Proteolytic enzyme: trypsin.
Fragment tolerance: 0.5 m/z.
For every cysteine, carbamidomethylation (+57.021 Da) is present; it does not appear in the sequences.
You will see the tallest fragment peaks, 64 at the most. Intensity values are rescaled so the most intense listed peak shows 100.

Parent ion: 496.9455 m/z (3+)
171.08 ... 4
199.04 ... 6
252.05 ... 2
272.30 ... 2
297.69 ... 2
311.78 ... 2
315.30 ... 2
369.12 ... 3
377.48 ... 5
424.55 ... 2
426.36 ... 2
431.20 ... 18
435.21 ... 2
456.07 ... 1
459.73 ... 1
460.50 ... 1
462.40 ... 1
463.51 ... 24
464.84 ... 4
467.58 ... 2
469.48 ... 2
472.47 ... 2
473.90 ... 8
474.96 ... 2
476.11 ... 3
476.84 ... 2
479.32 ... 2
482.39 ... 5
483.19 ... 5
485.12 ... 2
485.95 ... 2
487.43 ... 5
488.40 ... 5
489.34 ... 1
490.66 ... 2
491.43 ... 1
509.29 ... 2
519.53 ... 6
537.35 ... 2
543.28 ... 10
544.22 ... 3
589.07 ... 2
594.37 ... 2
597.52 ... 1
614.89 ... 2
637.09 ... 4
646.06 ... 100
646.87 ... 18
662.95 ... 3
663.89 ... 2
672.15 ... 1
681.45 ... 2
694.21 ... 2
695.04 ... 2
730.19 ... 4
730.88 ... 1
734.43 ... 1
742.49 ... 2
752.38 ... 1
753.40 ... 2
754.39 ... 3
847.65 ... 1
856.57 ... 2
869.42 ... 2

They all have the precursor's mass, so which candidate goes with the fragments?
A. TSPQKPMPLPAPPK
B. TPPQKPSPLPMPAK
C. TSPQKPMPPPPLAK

B
In terms of matched b and y ions, the counts are 7 for A, 14 for B and 5 for C.

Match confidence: 99%
Interpreted peaks: 543.28 (y5); 272.30 (y5(2+)); 377.48 (y7(2+) +PL); 469.48 (y9(2+) +PS); 646.06 (y12(2+) +PQK); 431.20 (y12(3+)); 463.51 (y13(3+) +P); 199.04 (b2 +TP); 473.90 (b9(2+)); 171.08 (a2); 544.22 (y5 13C)